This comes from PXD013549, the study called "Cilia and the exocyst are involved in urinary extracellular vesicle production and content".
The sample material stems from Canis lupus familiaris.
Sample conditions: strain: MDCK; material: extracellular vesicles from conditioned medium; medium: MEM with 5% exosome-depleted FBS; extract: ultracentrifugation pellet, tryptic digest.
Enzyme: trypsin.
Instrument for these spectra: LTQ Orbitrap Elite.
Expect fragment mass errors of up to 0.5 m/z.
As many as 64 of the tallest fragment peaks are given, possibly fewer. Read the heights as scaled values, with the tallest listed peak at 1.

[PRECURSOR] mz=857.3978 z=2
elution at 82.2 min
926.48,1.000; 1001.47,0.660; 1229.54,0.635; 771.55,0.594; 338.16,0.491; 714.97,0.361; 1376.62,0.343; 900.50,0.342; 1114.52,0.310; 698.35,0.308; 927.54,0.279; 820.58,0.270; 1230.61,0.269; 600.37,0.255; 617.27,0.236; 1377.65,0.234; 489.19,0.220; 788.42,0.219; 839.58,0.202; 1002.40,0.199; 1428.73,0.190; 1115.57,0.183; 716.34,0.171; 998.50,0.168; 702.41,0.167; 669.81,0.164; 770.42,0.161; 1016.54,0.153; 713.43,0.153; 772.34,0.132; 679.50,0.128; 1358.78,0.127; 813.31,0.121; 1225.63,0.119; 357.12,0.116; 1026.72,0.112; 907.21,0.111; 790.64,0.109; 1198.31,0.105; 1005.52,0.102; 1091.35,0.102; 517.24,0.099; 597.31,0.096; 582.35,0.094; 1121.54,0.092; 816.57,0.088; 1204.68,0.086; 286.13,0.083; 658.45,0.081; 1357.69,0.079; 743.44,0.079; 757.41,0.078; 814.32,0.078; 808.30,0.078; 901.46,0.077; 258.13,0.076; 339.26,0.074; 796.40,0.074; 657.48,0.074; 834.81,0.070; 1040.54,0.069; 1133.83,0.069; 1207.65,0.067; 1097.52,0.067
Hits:
- [Carbamidomethyl]-DLAKDITSDTSGDYR, probability 75%
- D[Carbamidomethyl]LAKDITSDTSGDYR, probability 15%
Positional isomers that this scan does not fully resolve.
Measured neutral mass: 1712.781 Da
Peak assignments, assuming the first:
m/z 1001.47: y9
m/z 1229.54: y11
m/z 771.55: y14++
m/z 338.16: y2
m/z 714.97: y13++
m/z 1376.62: b13
m/z 900.50: y8
m/z 1114.52: y10
m/z 698.35: y6
m/z 1230.61: y11 13C
m/z 600.37: b5
m/z 1377.65: b13 13C
m/z 1002.40: y9 13C
m/z 1428.73: y13
m/z 1115.57: y10 13C
m/z 998.50: b9-H2O
m/z 770.42: b14++
m/z 1016.54: b9
m/z 713.43: b6
m/z 679.50: y12++
m/z 813.31: y7
m/z 357.12: b3
m/z 597.31: y5
m/z 582.35: b5-H2O
m/z 1204.68: b11
m/z 286.13: b2
m/z 1357.69: y12
m/z 814.32: y7 13C
m/z 901.46: b8
m/z 258.13: a2
m/z 1097.52: y10-NH3